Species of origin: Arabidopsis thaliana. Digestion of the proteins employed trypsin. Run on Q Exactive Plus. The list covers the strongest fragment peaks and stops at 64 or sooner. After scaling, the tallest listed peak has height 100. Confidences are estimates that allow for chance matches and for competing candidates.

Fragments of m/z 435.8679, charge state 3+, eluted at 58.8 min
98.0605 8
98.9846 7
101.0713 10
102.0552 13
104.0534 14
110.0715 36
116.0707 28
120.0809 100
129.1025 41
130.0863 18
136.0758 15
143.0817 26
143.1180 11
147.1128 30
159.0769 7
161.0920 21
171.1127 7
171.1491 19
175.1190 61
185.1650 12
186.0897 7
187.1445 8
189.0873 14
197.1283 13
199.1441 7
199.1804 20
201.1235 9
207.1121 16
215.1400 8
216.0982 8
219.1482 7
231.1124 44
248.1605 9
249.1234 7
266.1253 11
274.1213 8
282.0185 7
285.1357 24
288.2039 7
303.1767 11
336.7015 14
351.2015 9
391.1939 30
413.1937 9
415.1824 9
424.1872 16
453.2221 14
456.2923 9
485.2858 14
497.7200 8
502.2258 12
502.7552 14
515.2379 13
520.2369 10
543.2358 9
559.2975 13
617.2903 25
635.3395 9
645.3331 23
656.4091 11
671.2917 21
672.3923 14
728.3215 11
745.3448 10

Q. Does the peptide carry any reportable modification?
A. No, there is none to report.

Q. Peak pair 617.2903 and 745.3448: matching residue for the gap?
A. The distance between the peaks is 128.0545, which fits the residue mass of glutamine (Q), 128.0586.

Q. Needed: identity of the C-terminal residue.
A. Arginine, symbol R.

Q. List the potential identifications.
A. EFFHQPESER (confident, 99%)

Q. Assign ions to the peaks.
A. imm(F) (120.0809) | y1 (175.1190) | imm(H) (110.0715) | y3 (391.1939) | y5 (617.2903) | b5-H2O (671.2917) | b3 (424.1872) | a1 (102.0552) | y8^2 (515.2379) | y4-H2O (502.2258) | y6-NH3 (728.3215) | y4 (520.2369) | imm(Q) (101.0713) | y6 (745.3448) | b4-H2O (543.2358) | int. FHQ (413.1937) | a2 (249.1234)